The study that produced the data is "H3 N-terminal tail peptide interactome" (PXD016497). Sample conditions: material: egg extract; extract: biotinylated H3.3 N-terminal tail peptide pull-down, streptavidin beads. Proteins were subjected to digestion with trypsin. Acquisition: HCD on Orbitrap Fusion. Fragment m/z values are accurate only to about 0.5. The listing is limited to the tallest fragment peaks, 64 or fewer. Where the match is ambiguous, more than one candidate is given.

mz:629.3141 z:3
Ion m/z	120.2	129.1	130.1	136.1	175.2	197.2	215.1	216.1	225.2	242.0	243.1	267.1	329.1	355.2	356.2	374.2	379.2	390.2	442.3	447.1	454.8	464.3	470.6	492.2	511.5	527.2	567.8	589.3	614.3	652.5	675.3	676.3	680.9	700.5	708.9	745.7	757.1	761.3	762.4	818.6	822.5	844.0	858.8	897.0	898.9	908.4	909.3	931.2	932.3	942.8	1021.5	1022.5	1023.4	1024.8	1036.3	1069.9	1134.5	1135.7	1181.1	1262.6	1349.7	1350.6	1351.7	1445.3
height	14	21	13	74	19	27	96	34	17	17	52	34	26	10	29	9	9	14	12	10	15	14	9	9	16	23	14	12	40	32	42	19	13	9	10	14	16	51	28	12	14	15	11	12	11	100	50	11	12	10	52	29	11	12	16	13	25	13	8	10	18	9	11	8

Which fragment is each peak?
175.2  y1 +R
390.2  y3 +SQ
527.2  y4 +H
614.3  y5 +S
761.3  y6 +F
908.4  y7 +F
454.8  y7^2
1021.5  y8 +L
511.5  y8^2
1134.5  y9 +L
567.8  y9^2
1262.6  y11 +GA
1349.7  y12 +S
675.3  y12^2
757.1  y13^2 +Y
822.5  y14^2 +M
243.1  b2 +EL
374.2  b3 +M
356.2  b3-18
215.1  a2
120.2  imm. F
136.1  imm. Y
762.4  y6+i
909.3  y7+i
1022.5  y8+i
1135.7  y9+i
1350.6  y12+i

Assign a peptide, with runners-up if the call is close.
ELMYSGALLFFSHSQR (prob. 99%)

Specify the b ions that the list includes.
b2 and b3.

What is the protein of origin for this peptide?
Golgi to ER traffic protein 4 homolog B (get4-b, Q6GLK9), residues 62 to 77.

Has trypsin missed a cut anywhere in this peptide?
None were missed.

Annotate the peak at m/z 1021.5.
The ion y8 gives the peak at m/z 1021.5; it corresponds to the last 8 residues (LFFSHSQR), charge 1+.